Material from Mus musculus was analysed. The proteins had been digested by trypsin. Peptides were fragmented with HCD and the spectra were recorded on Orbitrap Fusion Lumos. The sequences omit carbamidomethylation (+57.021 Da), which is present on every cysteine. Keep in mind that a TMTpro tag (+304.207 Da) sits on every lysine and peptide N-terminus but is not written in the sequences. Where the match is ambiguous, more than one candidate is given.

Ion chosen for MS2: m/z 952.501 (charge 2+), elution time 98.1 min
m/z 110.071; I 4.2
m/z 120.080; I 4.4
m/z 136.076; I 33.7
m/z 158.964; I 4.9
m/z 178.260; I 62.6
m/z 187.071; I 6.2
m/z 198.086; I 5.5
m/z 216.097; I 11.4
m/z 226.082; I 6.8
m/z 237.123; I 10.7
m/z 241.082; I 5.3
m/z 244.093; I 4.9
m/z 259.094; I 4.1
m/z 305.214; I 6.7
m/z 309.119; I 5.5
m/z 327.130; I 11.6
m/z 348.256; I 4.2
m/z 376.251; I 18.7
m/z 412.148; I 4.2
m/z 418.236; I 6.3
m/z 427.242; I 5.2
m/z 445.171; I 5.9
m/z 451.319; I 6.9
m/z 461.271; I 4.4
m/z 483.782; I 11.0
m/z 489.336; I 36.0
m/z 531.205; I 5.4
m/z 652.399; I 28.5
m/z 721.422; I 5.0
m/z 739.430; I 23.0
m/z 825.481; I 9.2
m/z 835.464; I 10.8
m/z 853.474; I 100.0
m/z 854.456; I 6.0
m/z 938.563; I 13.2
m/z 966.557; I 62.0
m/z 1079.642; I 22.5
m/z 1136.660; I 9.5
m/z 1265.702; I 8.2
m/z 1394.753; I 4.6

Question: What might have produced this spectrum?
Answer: ALYSNILGEENTYL 99%

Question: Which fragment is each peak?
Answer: Y immonium (136.076), GE internal (187.071), NT-H2O internal (198.086), NT internal (216.097), EN-H2O internal (226.082), EE-H2O internal (241.082), EN internal (244.093), EE internal (259.094), tag ion (305.214), a1+ (348.256), b1+ (376.251), b2+ (489.336), b3+ (652.399), b4-H2O+ (721.422), b4+ (739.430), a5+ (825.481), b5-H2O+ (835.464), b5+ (853.474), a6+ (938.563), b6+ (966.557), b7+ (1079.642), b8+ (1136.660), b9+ (1265.702), b10+ (1394.753)

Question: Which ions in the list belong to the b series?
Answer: b1, b2, b3, b4, b5, b6, b7, b8, b9 and b10.